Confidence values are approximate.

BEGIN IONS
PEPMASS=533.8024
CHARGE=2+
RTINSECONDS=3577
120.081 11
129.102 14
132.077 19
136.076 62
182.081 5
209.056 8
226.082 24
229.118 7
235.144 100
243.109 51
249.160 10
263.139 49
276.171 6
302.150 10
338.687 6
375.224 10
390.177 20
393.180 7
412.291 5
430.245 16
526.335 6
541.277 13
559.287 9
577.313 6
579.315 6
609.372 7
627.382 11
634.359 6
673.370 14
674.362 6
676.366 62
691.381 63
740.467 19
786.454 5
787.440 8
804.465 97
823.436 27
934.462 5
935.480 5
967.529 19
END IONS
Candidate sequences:
- VYIGKLNM(ox)I - 0.99
Modifications: oxidation on M8
Intensity explained: 54%
From protein: Exportin-1 (XPO1, O14980)
Protein's organism: Homo sapiens
Residues whose order the peaks leave open: K5-L6, N7-I9
Annotated peaks:
- y3, 393.180
- y5, 634.359
- y6, 691.381
- y7, 804.465
- y8, 967.529
- b2, 263.139
- y6-CH4SO, 627.382
- y7-CH4SO, 740.467
- y7-NH3, 787.440
- a2, 235.144
- int IGKL, 412.291
- imm(Y), 136.076
Probably mixed in: NQFPGFKEV (2+), giving b2 243.109, y3 375.224, b3 390.177, y5 579.315, y6 676.366, y7 823.436

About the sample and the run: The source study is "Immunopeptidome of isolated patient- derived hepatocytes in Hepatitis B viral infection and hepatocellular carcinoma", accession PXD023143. Sampled organism(s): Homo sapiens. Sample conditions: extract: HLA-I bound peptides (immunoprecipitation). Which protease was used? None; the peptides were measured undigested. The mass spectrometer used was Orbitrap Fusion Lumos, with HCD as the fragmentation method.